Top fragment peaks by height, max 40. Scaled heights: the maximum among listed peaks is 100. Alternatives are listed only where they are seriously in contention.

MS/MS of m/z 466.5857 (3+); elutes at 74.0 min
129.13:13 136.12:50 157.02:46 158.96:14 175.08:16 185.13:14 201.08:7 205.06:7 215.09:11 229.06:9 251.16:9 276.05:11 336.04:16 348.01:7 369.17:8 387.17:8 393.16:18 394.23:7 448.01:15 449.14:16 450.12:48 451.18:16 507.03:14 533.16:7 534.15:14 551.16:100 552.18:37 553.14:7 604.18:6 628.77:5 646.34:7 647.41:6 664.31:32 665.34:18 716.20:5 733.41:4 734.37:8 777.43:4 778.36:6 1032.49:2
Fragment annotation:
| m/z | ion |
|---|---|
| 175.08 | y1 |
| 393.16 | y3 |
| 450.12 | y4 |
| 551.16 | y5 |
| 276.05 | y5^2 |
| 664.31 | y6 |
| 777.43 | y7 |
| 185.13 | b2 |
| 348.01 | b3 |
| 734.37 | b7 |
| 229.06 | y2-17 |
| 533.16 | y5-18 |
| 534.15 | y5-17 |
| 646.34 | y6-18 |
| 1032.49 | y10-18 |
| 387.17 | b4-18 |
| 157.02 | y1-18 or a2 |
| 136.12 | imm(Y) |
| 451.18 | y4 iso1 |
| 552.18 | y5 iso1 |
Peptide call: ALYGDTLITGFAR
Match confidence: confident, 99%
Mods: none
Elemental formula: C64H100N16O19
Calculated mass: 1396.7351 Da
Intensity explained: 70%
Observed mass: 1396.735 Da
Residues the ladder does not order: A1-L2, G4-T6, F11-A12

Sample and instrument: The sample material stems from Xenopus laevis. Sample details: material: egg extract; extract: biotinylated H3.3 N-terminal tail peptide pull-down, streptavidin beads. Proteolysis: trypsin. Measured on Orbitrap Fusion (HCD). Fragment m/z values are accurate only to about 0.5.